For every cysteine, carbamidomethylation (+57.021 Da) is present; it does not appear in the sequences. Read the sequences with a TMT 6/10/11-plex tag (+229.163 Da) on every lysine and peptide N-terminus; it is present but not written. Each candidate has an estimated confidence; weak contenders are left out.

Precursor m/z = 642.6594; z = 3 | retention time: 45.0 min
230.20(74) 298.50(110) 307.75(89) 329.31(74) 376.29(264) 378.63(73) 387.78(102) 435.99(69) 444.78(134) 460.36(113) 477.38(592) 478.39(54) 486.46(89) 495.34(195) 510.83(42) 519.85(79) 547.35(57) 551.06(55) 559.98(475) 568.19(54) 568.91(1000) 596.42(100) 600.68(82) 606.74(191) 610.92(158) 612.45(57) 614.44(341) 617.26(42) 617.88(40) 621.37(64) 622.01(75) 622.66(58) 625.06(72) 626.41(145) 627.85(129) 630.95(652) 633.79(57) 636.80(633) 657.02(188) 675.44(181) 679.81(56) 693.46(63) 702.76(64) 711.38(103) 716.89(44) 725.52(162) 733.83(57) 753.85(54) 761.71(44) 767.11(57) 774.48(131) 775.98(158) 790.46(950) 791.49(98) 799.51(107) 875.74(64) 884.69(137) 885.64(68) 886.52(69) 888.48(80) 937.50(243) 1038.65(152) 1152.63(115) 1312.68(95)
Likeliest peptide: VMSQN[Deamidated]FTNCHTK
Certainty: 0.99
Next best: none close
Modifications: deamidation on N5; Precursor error: +1.2 ppm; Share of listed intensity explained: 70%; Backbone bonds with an ion: 11 of 11; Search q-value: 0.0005; Taxon: Homo sapiens; Measured neutral mass: 1924.956 Da; Residues the ladder does not order: none
Explained peaks: y1 +K = 376.29, y2 +T = 477.38, y3 +H = 614.44, y3^2 = 307.75, y4 +C = 774.48, y4^2 = 387.78, y5 +N = 888.48, y5^2 = 444.78, y6^2 +T = 495.34, y7^2 +F = 568.91, y8^2 +N[Deamidated] = 626.41, y10^2 +SQ = 733.83, y11^2 +M = 799.51, b1 +V = 329.31, b3 +MS = 547.35, b4 +Q = 675.44, b5 +N[Deamidated] = 790.46, b6 +F = 937.50, b7 +T = 1038.65, b7^2 = 519.85, b8 +N = 1152.63, b9 +C = 1312.68, b9^2 = 657.02, b10^2 +H = 725.52, b11^2 +T = 775.98, y3-18 = 596.42, y6-18^2 = 486.46, y7-18^2 = 559.98, b7-18^2 = 510.83, p-18^3 = 636.80, y2 M+1 = 478.39, b5 M+1 = 791.49

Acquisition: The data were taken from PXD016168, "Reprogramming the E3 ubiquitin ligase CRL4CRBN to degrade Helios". Biological source: Homo sapiens. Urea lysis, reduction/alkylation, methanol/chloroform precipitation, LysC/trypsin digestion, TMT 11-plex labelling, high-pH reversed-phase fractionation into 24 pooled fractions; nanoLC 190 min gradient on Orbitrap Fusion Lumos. Digestion: trypsin. Data were collected with CID fragmentation on Orbitrap Fusion Lumos. MS2 resolution: low (0.5 m/z tolerance).